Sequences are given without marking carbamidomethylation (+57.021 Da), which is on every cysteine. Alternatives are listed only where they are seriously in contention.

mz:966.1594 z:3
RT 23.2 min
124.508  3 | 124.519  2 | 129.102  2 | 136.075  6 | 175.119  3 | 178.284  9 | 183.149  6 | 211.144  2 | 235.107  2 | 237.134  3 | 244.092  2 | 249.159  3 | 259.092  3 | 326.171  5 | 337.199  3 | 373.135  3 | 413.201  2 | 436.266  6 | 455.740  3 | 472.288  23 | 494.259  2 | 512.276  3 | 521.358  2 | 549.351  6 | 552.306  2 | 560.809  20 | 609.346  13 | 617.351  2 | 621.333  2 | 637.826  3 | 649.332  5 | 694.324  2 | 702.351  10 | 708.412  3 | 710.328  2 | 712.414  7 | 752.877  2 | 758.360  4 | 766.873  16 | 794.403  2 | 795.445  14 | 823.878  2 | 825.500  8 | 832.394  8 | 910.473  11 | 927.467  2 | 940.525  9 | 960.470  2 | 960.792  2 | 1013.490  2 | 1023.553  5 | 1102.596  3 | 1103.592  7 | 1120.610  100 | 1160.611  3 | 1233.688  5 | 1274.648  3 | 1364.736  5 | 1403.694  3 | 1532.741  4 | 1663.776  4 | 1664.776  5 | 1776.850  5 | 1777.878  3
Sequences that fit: {"KAHVLYIDYGNEEMIPIDSVHPLSR": "high, 99%"}
Modifications: none
Mass error: -0.9 ppm
Intensity explained: 88%
Protein match: Tudor domain-containing protein 1 (Tdrd1, Q99MV1)
Location: 338-362
Measured neutral mass: 2895.456 Da
Order not fixed by the main ion series: K1-H3, P22-S24
Explained peaks:
- y1, 175.119
- y4, 472.288
- y5, 609.346
- y6, 708.412
- y7, 795.445
- y8, 910.473
- y8^2, 455.740
- y9, 1023.553
- y9^2, 512.276
- y10, 1120.610
- y10^2, 560.809
- y11, 1233.688
- y11^2, 617.351
- y12, 1364.736
- b3, 337.199
- b4, 436.266
- b5, 549.351
- b6, 712.414
- b7, 825.500
- b8, 940.525
- b9, 1103.592
- b10, 1160.611
- b11, 1274.648
- b11^2, 637.826
- b12, 1403.694
- b12^2, 702.351
- b13, 1532.741
- b13^2, 766.873
- b14, 1663.776
- b14^2, 832.394
- b15, 1776.850
- y10-H2O, 1102.596
- b13-NH3^2, 758.360
- b14-NH3^2, 823.878
- a5, 521.358
- internal IP-CO, 183.149
- internal IP, 211.144
- internal HV, 237.134
- internal NE, 244.092
- internal EE, 259.092
- internal PID, 326.171
- internal NEE, 373.135
- internal PIDS, 413.201
- internal PIDSVH, 649.332
- immonium Y, 136.075
- b14 isotope, 1664.776

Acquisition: Origin (species): Mus musculus. Sample details: material: chromatoid body from testis; genotype: control (Smg6 floxed, Ngn3-Cre negative); extract: DDX4 immunoprecipitation (chromatoid body isolation). Digested with trypsin. How were the spectra acquired? On LTQ Orbitrap Elite, using HCD.